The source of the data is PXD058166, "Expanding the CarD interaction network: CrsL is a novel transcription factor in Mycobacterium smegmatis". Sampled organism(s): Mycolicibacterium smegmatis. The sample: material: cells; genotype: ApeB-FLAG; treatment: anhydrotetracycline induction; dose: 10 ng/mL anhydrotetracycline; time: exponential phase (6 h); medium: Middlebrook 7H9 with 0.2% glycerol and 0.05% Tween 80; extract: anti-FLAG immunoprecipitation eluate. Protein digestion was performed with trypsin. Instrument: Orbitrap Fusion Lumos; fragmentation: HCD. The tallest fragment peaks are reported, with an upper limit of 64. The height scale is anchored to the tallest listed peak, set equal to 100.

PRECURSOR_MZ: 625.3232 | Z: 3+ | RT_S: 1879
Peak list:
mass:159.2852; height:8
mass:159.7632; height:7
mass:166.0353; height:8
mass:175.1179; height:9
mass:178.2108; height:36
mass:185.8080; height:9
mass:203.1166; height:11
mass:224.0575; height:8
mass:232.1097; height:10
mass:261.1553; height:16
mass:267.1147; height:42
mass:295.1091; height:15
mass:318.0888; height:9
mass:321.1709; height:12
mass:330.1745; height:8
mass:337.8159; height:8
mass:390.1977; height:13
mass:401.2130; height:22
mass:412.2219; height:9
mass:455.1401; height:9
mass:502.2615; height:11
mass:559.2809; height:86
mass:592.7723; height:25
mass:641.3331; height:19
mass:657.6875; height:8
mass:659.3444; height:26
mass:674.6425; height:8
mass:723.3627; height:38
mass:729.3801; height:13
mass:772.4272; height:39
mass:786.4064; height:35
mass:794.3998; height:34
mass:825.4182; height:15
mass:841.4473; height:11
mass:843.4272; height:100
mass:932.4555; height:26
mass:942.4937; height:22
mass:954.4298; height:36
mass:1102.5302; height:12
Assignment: SRSNITIC(cam)VGGGIGTPER, 99%
Modified residues: carbamidomethylation on C8; Elemental formula: C76H132N26O27S; Calculated monoisotopic mass: 1872.9476 Da; Precursor error: +0.1 ppm; Explained intensity: 54%; Bonds covered: 10 of 17; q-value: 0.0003; Protein's organism: Mycolicibacterium smegmatis; Measured neutral mass: 1872.948 Da; Stretches of unproven order: S1-T6, G12-I13, P16-E17
Explained peaks:
- 843.4272: y9
- 559.2809: y5
- 772.4272: b7
- 786.4064: y8
- 659.3444: b6
- 932.4555: b8
- 942.4937: y10
- 401.2130: y3
- 641.3331: b6-H2O
- 825.4182: y9-H2O
- 729.3801: y7
- 1102.5302: y11
- 321.1709: b6-H2O++
- 502.2615: y4
- 175.1179: y1
- 330.1745: b6++